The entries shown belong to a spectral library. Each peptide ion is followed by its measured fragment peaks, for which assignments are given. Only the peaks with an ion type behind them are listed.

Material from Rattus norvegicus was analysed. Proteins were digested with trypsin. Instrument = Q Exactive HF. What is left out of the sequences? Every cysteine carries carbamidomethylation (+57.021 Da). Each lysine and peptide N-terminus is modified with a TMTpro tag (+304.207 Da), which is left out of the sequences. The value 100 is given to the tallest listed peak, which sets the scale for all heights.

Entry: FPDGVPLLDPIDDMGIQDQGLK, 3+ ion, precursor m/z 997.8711
820.4526, 100 [b5+]; 451.3201, 37 [y1+]; 1258.7018, 35 [b9+]; 452.2829, 29 [b1+]; 621.4260, 28 [y3+];
721.3842, 26 [b4+]; 792.4581, 24 [a5+]; 439.2553, 24 [int(PLLD)]; 864.5110, 23 [y5+]; 992.5698, 21 [y6+];
441.1981, 18 [int(DPID)]; 1030.5903, 15 [b7+]; 183.1492, 14 [int(PL-CO)]; 1162.6759, 14 [y8+]; 1143.6735, 14 [b8+];
749.4846, 14 [y4+]; 664.3630, 14 [b3+]; 211.1442, 10 [int(PL)]; 975.5458, 9 [y6-NH3+]; 732.4581, 9 [y4-NH3+];
564.4041, 8 [y2+]; 326.1714, 7 [int(LDP)]; 305.2145, 5 [whole tag]; 629.2592, 4 [int(PIDDMG)]; 917.5043, 4 [b6+];
424.2885, 4 [a1+]; 1105.6490, 4 [y7+]; 324.2283, 4 [int(PLL)]
Conf.: 99%

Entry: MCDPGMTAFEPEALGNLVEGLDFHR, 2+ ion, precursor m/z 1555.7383
711.3111, 100 [b3+]; 459.2457, 28 [y3+]; 1666.8531, 20 [y15+]; 744.3782, 20 [y6+]; 436.2540, 15 [b1+];
1444.6208, 11 [b10+]; 175.1187, 10 [y1+]; 996.4254, 10 [b6+]; 1256.6377, 9 [y11+]; 873.4205, 8 [y7+];
596.2844, 8 [b2+]; 865.3851, 7 [b5+]; 1440.7585, 7 [y13+]; 1168.5099, 7 [b8+]; 1097.4736, 6 [b7+];
1315.5787, 6 [b9+]; 972.4891, 5 [y8+]; 408.2595, 5 [a1+]; 968.4303, 4 [a6+]; 574.2731, 4 [y4+];
1369.7216, 4 [y12+]; 305.2141, 4 [whole tag]; 1085.5732, 4 [y9+]; 312.1775, 3 [y2+]; 568.2899, 3 [a2+];
1795.8970, 3 [y16+]; 1649.8318, 2 [y15-NH3+]; 1079.4622, 2 [b7-H2O+]; 1199.6154, 2 [y10+]; 1150.4994, 2 [b8-H2O+];
1942.9609, 2 [y17+]; 557.2455, 2 [y4-NH3+]
Conf.: 99%

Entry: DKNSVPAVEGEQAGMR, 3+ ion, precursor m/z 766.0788
1144.5409, 100 [y11+]; 2296.2131, 96 [precursor+]; 1152.6864, 32 [b5+]; 1053.6179, 30 [b4+]; 1124.6909, 27 [a5+];
748.3400, 17 [y7+]; 877.3824, 11 [y8+]; 1025.6228, 9 [a4+]; 1876.9857, 9 [y15+]; 976.4516, 9 [y9+];
1134.6755, 8 [b5-H2O+]; 1320.7762, 7 [b7+]; 1047.4857, 7 [y10+]; 1330.6428, 6 [y13+]; 562.2758, 6 [y5+];
1243.6097, 6 [y12+]; 420.2411, 6 [b1+]; 1035.6071, 5 [b4-H2O+]; 175.1188, 5 [y1+]; 1444.6851, 5 [y14+];
966.5844, 5 [b3+]; 1127.5159, 4 [y11-NH3+]; 1419.8457, 3 [b8+]
Conf.: 99%

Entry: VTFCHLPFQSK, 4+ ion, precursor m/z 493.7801
451.3198, 100 [y1+]; 110.0712, 94 [Imm-H]; 949.4882, 86 [b5+]; 1062.5723, 83 [b6+]; 921.4932, 78 [a5+];
538.3521, 69 [y2+]; 120.0807, 54 [Imm-F]; 305.2144, 41 [whole tag]; 649.3828, 35 [y3-NH3+]; 812.4292, 28 [b4+]
Conf.: 99%